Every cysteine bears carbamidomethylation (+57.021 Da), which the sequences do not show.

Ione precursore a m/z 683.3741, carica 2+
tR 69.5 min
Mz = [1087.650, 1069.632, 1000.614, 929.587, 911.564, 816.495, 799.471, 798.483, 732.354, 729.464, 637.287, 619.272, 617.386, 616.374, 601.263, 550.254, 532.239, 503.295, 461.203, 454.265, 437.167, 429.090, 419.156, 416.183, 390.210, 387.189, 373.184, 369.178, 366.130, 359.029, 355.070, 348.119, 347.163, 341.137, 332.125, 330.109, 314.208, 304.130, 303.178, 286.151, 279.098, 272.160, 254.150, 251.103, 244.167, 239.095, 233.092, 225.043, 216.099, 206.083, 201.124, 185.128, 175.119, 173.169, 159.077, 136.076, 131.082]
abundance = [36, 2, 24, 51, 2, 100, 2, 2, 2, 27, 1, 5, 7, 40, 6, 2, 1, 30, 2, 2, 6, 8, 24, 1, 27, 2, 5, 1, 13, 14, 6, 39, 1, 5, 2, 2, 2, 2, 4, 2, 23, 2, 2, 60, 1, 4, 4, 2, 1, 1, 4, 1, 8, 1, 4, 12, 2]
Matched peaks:
175.119: y1
303.178: y2
390.210: y3
503.295: y4
616.374: y5
729.464: y6
816.495: y7
929.587: y8
1000.614: y9
1087.650: y10
279.098: b2
366.130: b3
437.167: b4
550.254: b5
637.287: b6
286.151: y2-17
373.184: y3-17
798.483: y7-18
799.471: y7-17
911.564: y8-18
1069.632: y10-18
348.119: b3-18
419.156: b4-18
532.239: b5-18
619.272: b6-18
732.354: b7-18
251.103: a2
131.082: internal SA-28
159.077: internal SA
185.128: internal AL
201.124: internal LS
216.099: internal SQ
254.150: internal SAL-18
272.160: internal SAL
314.208: internal LSL
136.076: imm Y
Candidates, best first:
1) DYSALSLLISQR | 0.99
PTMs: none; Error: +2.7 ppm; Bonds covered: 10 of 11; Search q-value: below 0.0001; From protein: MaeB, NADP-dependent malic enzyme (maeB, Q57DB2); Protein positions: 589-600; Order not fixed by the main ion series: D1-Y2

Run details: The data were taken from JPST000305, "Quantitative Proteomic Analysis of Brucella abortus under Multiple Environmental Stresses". This sample is of Brucella abortus origin. Conditions of this sample: strain: 104-M; material: cells. Digestion protease: trypsin. Instrument for these spectra: Q Exactive.